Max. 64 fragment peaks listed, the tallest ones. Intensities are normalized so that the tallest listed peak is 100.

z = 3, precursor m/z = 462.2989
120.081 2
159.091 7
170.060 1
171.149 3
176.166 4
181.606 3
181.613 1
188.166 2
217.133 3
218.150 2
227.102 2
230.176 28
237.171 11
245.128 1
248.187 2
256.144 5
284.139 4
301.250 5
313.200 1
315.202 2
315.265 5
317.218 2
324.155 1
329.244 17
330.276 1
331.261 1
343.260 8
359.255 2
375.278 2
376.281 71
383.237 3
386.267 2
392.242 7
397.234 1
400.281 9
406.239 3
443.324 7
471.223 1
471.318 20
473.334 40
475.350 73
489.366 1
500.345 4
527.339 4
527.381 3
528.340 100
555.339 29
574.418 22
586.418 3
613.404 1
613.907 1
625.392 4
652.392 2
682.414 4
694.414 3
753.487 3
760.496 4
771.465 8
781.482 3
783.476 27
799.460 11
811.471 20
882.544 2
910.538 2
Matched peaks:
| m/z | ion |
|---|---|
| 376.281 | y1 +K[+229.1629] |
| 475.350 | y2 +V |
| 574.418 | y3 +V |
| 760.496 | y4 +W |
| 343.260 | b1 +[+229.1629]-I |
| 400.281 | b2 +G |
| 471.318 | b3 +A |
| 528.340 | b4 +G |
| 625.392 | b5 +P |
| 811.471 | b6 +W |
| 910.538 | b7 +V |
| 359.255 | y1-17 |
| 315.265 | a1 |
| 443.324 | a3 |
| 500.345 | a4 |
| 783.476 | a6 |
| 882.544 | a7 |
| 159.091 | imm W |
Top candidate: [+229.1629]-IGAGPWVVK[+229.1629]
Match probability: 0.99
Other possibilities: -
Chemical formula: C61[13C]8H111N13[15N]2O14
Precursor error: +7.5 ppm
Share of listed intensity explained: 62%
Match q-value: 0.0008
Source protein: Succinate--CoA ligase [ADP-forming] subunit beta (sucC, P0A838)
Residues: 38-46
Protein's organism: Escherichia coli
Residues the ladder does not order: none

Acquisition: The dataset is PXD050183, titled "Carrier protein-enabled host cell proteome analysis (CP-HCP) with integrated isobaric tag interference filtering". Organism of origin: Escherichia coli. The study tests how a high-abundance recombinant protein (BSA) interferes with quantification of E. coli host cell proteins in TMT-multiplexed carrier-proteome experiments. It compares MS2 and MS3 (SPS with real-time search) acquisition methods and introduces an interference detection channel to flag co-isolation and co-fragmentation. Sample details: strain: DH5-alpha; material: cell lysate digest; medium: LB broth. Enzyme used for proteolysis: trypsin. The spectra come from Orbitrap Fusion, and fragmentation was by HCD.